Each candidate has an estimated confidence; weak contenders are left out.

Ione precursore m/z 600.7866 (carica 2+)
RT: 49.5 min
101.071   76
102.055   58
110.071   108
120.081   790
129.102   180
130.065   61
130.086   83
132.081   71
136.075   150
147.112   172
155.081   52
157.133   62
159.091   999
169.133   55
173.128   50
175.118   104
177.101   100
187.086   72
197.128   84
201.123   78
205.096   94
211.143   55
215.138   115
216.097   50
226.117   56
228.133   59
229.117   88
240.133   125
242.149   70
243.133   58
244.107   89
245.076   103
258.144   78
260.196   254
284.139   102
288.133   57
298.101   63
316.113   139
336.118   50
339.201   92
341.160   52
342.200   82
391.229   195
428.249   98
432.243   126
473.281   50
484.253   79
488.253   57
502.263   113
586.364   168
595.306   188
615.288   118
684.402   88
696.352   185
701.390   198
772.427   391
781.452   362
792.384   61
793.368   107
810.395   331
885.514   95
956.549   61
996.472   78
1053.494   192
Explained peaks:
147.112 → y_1 +K
260.196 → y_2 +L
432.243 → y_4 +GD
595.306 → y_5 +Y
696.352 → y_6 +T
810.395 → y_7 +N
996.472 → y_8 +W
1053.494 → y_9 +G
205.096 → b_2 +FG
129.102 → y_1-H2O
130.086 → y_1-NH3
792.384 → y_7-H2O
793.368 → y_7-NH3
187.086 → b_2-H2O
177.101 → a_2
201.123 → int(DL-CO)
216.097 → int(NT)
229.117 → int(DL)
244.107 → int(GW)
336.118 → int(YGD)
120.081 → immonium F
136.075 → immonium Y
159.091 → immonium W
Call: FGWNTYGDLK, probability 0.99
Formula: C57H77N13O16; Cleavages seen: 8 of 9; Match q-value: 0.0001; Protein match: Uncharacterized protein LOC116302857 (LOC116302857, A0A6P8IM76); Protein positions: 205-214; Neutral mass: 1199.559 Da

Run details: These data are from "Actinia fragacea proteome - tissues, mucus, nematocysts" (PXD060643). The sample originates from Actinia fragacea. Recorded for this sample: extract: SDT buffer protein extract, trypsin digest. Digestion: trypsin. These are HCD spectra acquired on Q Exactive HF.